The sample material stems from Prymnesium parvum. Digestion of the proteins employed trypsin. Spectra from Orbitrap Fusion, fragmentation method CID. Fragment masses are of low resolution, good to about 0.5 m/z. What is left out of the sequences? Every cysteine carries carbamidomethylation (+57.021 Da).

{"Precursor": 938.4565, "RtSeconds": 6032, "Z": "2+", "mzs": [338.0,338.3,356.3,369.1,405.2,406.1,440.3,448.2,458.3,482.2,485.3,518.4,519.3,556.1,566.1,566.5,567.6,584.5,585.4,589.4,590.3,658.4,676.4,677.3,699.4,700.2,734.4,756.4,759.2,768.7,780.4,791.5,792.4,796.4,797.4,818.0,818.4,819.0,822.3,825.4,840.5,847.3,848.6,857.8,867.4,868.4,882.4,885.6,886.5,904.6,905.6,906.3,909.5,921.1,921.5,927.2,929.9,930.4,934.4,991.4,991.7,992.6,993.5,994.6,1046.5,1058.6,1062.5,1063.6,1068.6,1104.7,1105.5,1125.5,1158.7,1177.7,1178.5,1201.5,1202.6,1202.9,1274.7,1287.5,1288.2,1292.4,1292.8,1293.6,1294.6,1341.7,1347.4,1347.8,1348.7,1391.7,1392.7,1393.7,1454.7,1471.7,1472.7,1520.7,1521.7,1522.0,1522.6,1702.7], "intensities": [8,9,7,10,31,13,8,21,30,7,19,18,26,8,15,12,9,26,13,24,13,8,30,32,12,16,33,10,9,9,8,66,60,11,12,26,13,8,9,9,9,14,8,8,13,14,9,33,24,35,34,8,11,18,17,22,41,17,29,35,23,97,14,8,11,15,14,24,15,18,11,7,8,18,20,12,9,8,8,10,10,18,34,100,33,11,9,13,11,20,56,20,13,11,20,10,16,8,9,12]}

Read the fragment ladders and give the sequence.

From precursor m/z 938.4565 and charge 2+, the neutral mass comes to 1874.898 Da.

y ladder (C-terminus first), start = water + proton (19.018):
y(n) 405.2: +386.2 = an unresolved gap
y(n) 518.4: +113.2 = L/I
y(n) 589.4: +71.0 = A
y(n) 676.4: +87.0 = S
y(n) 791.5: +115.1 = D
y(n) 904.6: +113.1 = L/I
y(n) 991.4: +86.8 = S
y(n) 1062.5: +71.1 = A
y(n) 1177.7: +115.2 = D
y(n) 1292.8: +115.1 = D
y(n) 1391.7: +98.9 = V
y(n) 1520.7: +129.0 = E
From the final y ion to the full peptide (MH+): 355.2 = an unresolved gap

In the b series, reading runs from the N-terminus and begins at a proton (1.007):
b(n) 356.3: +355.3 = an unresolved gap
b(n) 485.3: +129.0 = E
b(n) 584.5: +99.2 = V
b(n) 699.4: +114.9 = D
b(n) 885.6: +186.2 = possibly W, or A + D, or E + G, or S + V
b(n) 1287.5: +401.9 = an unresolved gap
b(n) 1471.7: +184.2 = possibly A + L/I, or P + S
Mass difference, last b ion to MH+ minus H2O: 386.2 = an unresolved gap

That gives {355.3}EVDDASLDSAL{386.2}; these steps do not settle the rest. L = Leu or Ile.

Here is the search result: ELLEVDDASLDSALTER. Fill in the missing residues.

ELL accounts for the 355.3 gap (calc. 355.211).
TER accounts for the 386.2 gap (calc. 386.191).
The peptide's calculated mass is 1874.911 Da.

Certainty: 99%
Marked peaks: 338.3 [b3-H2O] | 356.3 [b3] | 405.2 [y3] | 485.3 [b4] | 518.4 [y4] | 566.5 [b5-H2O] | 584.5 [b5] | 585.4 [b5 13C] | 589.4 [y5] | 658.4 [y6-H2O] | 676.4 [y6] | 699.4 [b6] | 791.5 [y7] | 796.4 [b7-H2O] | 867.4 [b8-H2O] | 885.6 [b8] | 904.6 [y8] | 929.9 [parent-H2O 2+] | 991.4 [y9] | 1062.5 [y10] | 1177.7 [y11] | 1274.7 [y12-H2O] | 1287.5 [b12] | 1292.8 [y12] | 1391.7 [y13] | 1471.7 [b14] | 1520.7 [y14]